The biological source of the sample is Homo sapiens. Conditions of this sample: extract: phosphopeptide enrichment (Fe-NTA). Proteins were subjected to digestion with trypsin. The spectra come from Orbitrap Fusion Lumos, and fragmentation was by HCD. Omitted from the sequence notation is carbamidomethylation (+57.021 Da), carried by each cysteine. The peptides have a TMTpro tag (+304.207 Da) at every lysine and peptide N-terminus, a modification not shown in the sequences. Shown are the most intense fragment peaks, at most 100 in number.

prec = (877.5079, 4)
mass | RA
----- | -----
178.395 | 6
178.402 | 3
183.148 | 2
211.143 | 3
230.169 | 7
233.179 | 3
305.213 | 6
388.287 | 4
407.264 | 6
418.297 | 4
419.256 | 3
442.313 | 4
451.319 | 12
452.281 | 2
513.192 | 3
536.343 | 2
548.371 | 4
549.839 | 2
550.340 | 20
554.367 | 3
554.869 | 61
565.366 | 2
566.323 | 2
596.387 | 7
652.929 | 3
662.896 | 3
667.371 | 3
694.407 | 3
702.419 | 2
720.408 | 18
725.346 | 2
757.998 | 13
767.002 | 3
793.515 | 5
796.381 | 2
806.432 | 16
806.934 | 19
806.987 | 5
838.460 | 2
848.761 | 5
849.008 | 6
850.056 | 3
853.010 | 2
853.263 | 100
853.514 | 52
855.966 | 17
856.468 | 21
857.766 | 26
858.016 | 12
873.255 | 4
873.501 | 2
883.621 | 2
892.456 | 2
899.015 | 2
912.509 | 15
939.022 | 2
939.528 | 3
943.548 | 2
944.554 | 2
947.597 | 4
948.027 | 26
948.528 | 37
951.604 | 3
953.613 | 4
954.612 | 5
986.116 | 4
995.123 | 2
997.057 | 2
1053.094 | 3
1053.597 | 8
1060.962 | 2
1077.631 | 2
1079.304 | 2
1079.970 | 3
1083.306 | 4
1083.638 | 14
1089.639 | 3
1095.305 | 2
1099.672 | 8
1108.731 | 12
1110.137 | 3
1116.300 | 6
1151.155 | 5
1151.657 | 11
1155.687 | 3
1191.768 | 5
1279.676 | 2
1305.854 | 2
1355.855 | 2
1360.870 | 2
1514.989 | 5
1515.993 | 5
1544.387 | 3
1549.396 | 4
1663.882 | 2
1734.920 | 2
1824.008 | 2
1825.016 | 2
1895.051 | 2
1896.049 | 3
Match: NFTKPQDGDVIAPLIT[+79.9663]PQKK
Confidence in the match: 0.99
Theoretical neutral mass: 3506.0056 Da
Bond coverage: 14 of 19
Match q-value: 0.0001
Precursor neutral mass: 3506.002 Da
Assignments: 305.213 (tag ion); 419.256 (b(1)); 442.313 (y(2)++); 451.319 (y(1)); 513.192 (PQDGD internal); 550.340 (b(4)++); 554.869 (y(4)++); 566.323 (b(2)); 596.387 (y(5)-H3PO4++); 652.929 (y(6)-H3PO4++); 662.896 (b(6)++); 667.371 (b(3)); 720.408 (b(7)++); 757.998 (y(8)-H3PO4++); 793.515 (y(9)-H3PO4++); 806.432 (b(9)++); 806.934 (b(9)++ isotope); 806.987 (y(8)++); 850.056 (y(10)-H3PO4++); 853.010 (precursor-H3PO4++++); 855.966 (b(10)++); 856.468 (b(10)++ isotope); 873.255 (precursor-NH3++++); 873.501 (precursor-NH3++++ isotope); 883.621 (y(2)); 912.509 (b(11)++); 939.022 (b(12)-H2O++); 939.528 (b(12)-H2O++ isotope); 948.027 (b(12)++); 948.528 (b(12)++ isotope); 1053.094 (b(14)++); 1053.597 (b(14)++ isotope); 1099.672 (b(4)); 1108.731 (y(4)); 1151.155 (b(16)-H3PO4++); 1151.657 (b(16)-H3PO4++ isotope); 1155.687 (y(16)-H3PO4++); 1191.768 (y(5)-H3PO4); 1514.989 (y(8)-H3PO4); 1515.993 (y(8)-H3PO4 isotope); 1824.008 (b(11)); 1825.016 (b(11) isotope); 1895.051 (b(12)); 1896.049 (b(12) isotope)